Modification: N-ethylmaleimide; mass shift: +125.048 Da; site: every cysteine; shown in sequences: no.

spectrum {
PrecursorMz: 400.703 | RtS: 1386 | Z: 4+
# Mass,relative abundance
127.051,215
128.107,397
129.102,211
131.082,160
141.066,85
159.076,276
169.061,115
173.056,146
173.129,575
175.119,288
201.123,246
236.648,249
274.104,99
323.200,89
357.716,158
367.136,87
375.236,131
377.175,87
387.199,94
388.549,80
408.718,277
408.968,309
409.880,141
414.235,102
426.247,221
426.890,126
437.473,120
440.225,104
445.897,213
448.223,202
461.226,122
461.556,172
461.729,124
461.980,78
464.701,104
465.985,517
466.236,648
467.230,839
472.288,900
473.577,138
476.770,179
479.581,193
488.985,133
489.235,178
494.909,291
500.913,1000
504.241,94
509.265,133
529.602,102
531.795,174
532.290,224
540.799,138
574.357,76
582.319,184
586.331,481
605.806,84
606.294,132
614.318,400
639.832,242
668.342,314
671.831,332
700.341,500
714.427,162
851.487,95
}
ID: VTGDM(ox)QTHKNPSLR
Probability correct: 99%
PTMs: oxidation on M5
Molecular formula: C65H110N22O23S
Calculated monoisotopic mass: 1598.7835 Da
Matched intensity: 61%
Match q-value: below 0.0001
From protein: Adenylyl cyclase-associated protein (capt, Q9VPX6)
Location: 586-599
Precursor neutral mass: 1598.783 Da
Residues the ladder does not order: S12-L13
Peaks accounted for: 500.913 [y13³⁺], 472.288 [y4], 467.230 [y12³⁺], 173.129 [a2], 700.341 [y12²⁺], 586.331 [y5], 614.318 [y10²⁺], 671.831 [y11²⁺], 668.342 [y12-CH4SO²⁺], 175.119 [y1], 159.076 [internal-TG], 236.648 [y4²⁺], 201.123 [b2], 639.832 [y11-CH4SO²⁺], 532.290 [y9-NH3²⁺], 426.247 [y7²⁺], 448.223 [y11³⁺], 582.319 [y10-CH4SO²⁺], 476.770 [y8²⁺], 531.795 [y9-H2O²⁺], 714.427 [y6], 131.082 [internal-TG-CO], 357.716 [y6²⁺], 173.056 [internal-GD], 409.880 [y10³⁺], 540.799 [y9²⁺], 375.236 [y3], 274.104 [internal-TGD], 851.487 [y7], 141.066 [internal-TG-H2O], 605.806 [y10-NH3²⁺]

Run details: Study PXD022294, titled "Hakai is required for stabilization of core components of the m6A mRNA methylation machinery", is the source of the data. The sample derives from Drosophila melanogaster. The protease used was trypsin. Spectra from Q Exactive Plus, fragmentation method HCD.